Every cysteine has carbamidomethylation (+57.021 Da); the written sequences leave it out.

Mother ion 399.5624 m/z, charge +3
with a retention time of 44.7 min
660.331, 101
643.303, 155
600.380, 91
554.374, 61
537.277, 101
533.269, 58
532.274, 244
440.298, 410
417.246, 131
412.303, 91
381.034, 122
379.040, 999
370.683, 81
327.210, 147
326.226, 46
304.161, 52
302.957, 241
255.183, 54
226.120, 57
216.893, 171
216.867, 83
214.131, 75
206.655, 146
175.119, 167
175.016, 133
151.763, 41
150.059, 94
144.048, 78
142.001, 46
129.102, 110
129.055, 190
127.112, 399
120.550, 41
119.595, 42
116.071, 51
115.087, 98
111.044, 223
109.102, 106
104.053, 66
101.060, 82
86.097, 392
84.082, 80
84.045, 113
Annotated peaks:
y1 175.119
y2 304.161
y3 417.246
y4 532.274
y5 660.331
b2 214.131
b3 327.210
b4 440.298
y5-NH3 643.303
y6-NH3++ 370.683
a4 412.303
imm E-H2O 84.045
imm L/I 86.097
Candidate peptides:
- GRILPQDLER - 99%
Chemical formula: C51H89N17O16
Monoisotopic mass: 1195.6673 Da
Cleavages seen: 8 of 9
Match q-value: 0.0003
Observed mass: 1195.665 Da
Stretches of unproven order: G1-R2

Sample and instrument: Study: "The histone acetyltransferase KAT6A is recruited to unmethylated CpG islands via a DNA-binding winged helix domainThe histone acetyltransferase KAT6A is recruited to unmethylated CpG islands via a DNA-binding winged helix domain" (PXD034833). Species of origin: Homo sapiens. The sample: strain: HEK293; material: cells; extract: FLAG immunoprecipitation. The digesting enzyme was trypsin. Precursors were fragmented using HCD; instrument: Q Exactive HF.